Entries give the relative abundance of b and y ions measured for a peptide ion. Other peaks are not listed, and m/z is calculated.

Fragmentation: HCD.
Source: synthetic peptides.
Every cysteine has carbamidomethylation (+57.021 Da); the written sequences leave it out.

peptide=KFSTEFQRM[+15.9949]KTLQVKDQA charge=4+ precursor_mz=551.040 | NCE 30
218.114/10 y2
276.171/10 b2
342.179/5 b8+++
461.235/14 y4
505.266/5 b12+++
512.764/24 b8++
536.956/10 y13+++
547.952/5 b13+++
560.304/33 y5
580.975/14 b14+++
586.282/10 b9++
593.293/5 b5
613.652/14 y15+++
642.663/71 y16+++
650.329/19 b10++
662.016/14 b16+++
667.366/10 y11++
688.362/19 y6
691.686/100 y17+++
801.446/10 y7
870.959/10 b14++
963.491/5 y16++

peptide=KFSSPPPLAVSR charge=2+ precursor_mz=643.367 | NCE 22
175.119/5 y1
262.151/2 y2
276.171/41 b2
361.219/3 y3
363.203/14 b3
418.753/21 y8++
450.235/49 b4
462.269/6 y9++
547.287/7 b5
579.319/14 y11++
739.446/21 y7
836.499/100 y8
923.531/22 y9
925.514/2 b9
1010.563/72 y10
1111.615/3 b11
1157.631/53 y11

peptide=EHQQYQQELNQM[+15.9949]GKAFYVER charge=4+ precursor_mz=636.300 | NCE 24
175.119/5 y1
267.109/9 b2
304.162/3 y2
343.648/14 b5++
395.167/6 b3
403.230/6 y3
407.678/23 b6++
471.707/19 b7++
485.261/3 y8++
491.250/9 y12+++
523.226/47 b4
534.264/3 y13+++
536.228/19 b8++
558.779/7 y9++
566.293/17 y4
576.951/8 y14+++
592.770/6 b9++
619.637/4 y15+++
622.808/15 y10++
673.991/3 y16+++
679.830/99 y11++
686.289/44 b5
713.362/8 y5
736.372/100 y12++
784.399/11 y6
800.893/100 y13++
814.348/30 b6
864.922/99 y14++
915.415/3 b15++
928.952/13 y15++
942.406/6 b7
969.515/5 y8
1071.449/8 b8